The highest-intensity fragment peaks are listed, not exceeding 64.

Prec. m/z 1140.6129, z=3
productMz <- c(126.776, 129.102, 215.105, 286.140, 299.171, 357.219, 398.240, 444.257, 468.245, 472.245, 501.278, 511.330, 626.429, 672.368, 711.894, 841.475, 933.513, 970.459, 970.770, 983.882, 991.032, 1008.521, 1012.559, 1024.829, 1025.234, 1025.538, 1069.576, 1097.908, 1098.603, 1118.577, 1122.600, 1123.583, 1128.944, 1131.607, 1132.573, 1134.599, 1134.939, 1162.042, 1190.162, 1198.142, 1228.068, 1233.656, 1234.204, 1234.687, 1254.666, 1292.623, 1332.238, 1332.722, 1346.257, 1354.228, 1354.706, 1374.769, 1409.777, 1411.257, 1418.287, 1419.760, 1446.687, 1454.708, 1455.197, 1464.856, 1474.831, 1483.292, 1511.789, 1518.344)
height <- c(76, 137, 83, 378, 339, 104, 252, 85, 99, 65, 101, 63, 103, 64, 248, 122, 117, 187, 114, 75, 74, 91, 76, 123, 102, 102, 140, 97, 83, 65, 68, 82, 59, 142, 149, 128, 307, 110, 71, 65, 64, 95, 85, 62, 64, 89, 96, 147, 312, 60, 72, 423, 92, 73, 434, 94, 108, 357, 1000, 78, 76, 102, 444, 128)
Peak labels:
* 711.894 = y12^2
* 933.513 = y16^2
* 1190.162 = y21^2
* 1233.656 = y22^2 +S
* 286.140 = b3 +LGD
* 472.245 = b5 +VS
* 672.368 = b7 +LS
* 1354.706 = b27^2
* 129.102 = y1-18
* 1131.607 = y20-18^2
* 1122.600 = b12-18
* 1123.583 = b12-17
* 1134.599 = precursor-18^3
* 1134.939 = precursor-17^3
Candidate peptides:
#1 LGDVSLSGPQSVTEALSEKVPGDRITAVFYRK (confidence 90%)
Formula: C151H247N41O49; Bond coverage: 8 of 31; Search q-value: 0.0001; From protein: PDZ/DHR/GLGF domain protein (Amuc_1844, B2UN50); Location: 104-135; Species: Akkermansia muciniphila; Precursor neutral mass: 3418.817 Da

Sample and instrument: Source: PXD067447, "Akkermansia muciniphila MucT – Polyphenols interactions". The specimen is from Akkermansia muciniphila ATCC BAA-835. The sample: strain: MucT (ATCC BAA-835); material: cells; medium: basal medium; treatment: vehicle control; time: 21 h. Peptides were produced with trypsin as the protease. MS2 spectra: HCD, acquired on Orbitrap Exploris 480.